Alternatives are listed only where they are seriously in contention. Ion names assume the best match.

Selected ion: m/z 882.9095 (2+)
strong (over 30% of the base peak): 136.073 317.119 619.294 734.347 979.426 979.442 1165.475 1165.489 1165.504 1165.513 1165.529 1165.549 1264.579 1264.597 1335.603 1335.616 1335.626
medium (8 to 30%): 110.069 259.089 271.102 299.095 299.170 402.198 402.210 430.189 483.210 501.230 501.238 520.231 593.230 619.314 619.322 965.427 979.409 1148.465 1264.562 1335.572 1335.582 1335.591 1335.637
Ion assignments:
* 1335.60 = y11
* 1165.49 = y9
* 317.12 = b4
* 734.35 = y6
* 402.20 = a5
* 1148.47 = y9-NH3
* 299.10 = b4-H2O
* 1264.56 = y10
* 979.41 = y8
* 619.31 = y5
* 299.17 = internal-GGIA
* 520.23 = y4
* 483.21 = b6-H2O
* 430.19 = b5
* 259.09 = y2-H2O
* 501.23 = b6
Match: SDGGIAVWNMDVSREE [very strong]
Mods: none
Elemental formula: C73H113N21O28S
Calculated monoisotopic mass: 1763.7785 Da
Intensity explained: 35%
Protein's organism: Homo sapiens
Order not fixed by the main ion series: S1-G4, N9-M10, S13-E16

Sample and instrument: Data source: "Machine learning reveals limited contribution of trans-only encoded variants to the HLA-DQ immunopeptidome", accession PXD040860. Derived from Homo sapiens. HLA-DQ affinity purification with SPVL3 antibody from cell pellets, acid elution, offline C18 RP-HPLC fractionation at pH 2 (2-min fractions), with iRT peptides added; nanoLC C18 gradient, TripleTOF 5600, positive mode IDA with CID. The sample: run type: fraction series; strain: IHW09061; material: HLA-homozygous B lymphoblastoid cells; medium: RPMI with 15% fetal bovine serum and sodium pyruvate; extract: HLA-DQ-bound peptides (SPVL3 antibody affinity eluate); fraction: RP-HPLC fraction 22. A protease was not used on the sample before the peptides were measured. Acquisition instrument: TripleTOF 5600.